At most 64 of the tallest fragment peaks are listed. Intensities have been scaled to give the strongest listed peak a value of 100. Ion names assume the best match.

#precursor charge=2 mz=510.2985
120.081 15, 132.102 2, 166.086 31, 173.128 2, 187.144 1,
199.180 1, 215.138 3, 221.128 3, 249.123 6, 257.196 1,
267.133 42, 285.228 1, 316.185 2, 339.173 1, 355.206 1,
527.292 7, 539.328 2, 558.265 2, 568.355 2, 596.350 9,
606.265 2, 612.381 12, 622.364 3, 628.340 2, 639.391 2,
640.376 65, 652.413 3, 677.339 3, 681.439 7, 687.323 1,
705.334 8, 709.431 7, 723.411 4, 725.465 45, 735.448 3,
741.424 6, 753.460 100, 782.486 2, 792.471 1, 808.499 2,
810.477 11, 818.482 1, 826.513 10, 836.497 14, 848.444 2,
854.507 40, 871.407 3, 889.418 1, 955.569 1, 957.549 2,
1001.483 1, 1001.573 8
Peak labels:
120.081 immonium F
166.086 y1
187.144 TL-CO internal
215.138 TL internal
249.123 y2-H2O
267.133 y2
355.206 b3
527.292 b5
539.328 PRATL internal
612.381 a6
622.364 b6-H2O
640.376 b6
652.413 PRATLI internal
725.465 a7
735.448 b7-H2O
753.460 b7
826.513 a8
836.497 b8-H2O
854.507 b8
Proposed peptide: TPRATLITF
Probability correct: 99%
Alternatives: n/a
PTMs: none
Precursor error: +1.3 ppm
Cleavages seen: 5 of 8
Protein: Cation-independent mannose-6-phosphate receptor (IGF2R, P11717)
Measured neutral mass: 1018.582 Da
Order taken from the database: T1-R3, A4-T5

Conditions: Experimental condition: organism: Homo sapiens infected with Mycobacterium bovis BCG; strain: THP-1; material: macrophage-like cells (PMA-differentiated); treatment: infection with BCG-GFP; extract: HLA class I-bound peptides (W6/32 immunoprecipitation); fraction: pooled odd HPLC fractions. The peptides were not produced by a protease digestion step. Spectra were acquired on Orbitrap Fusion Lumos.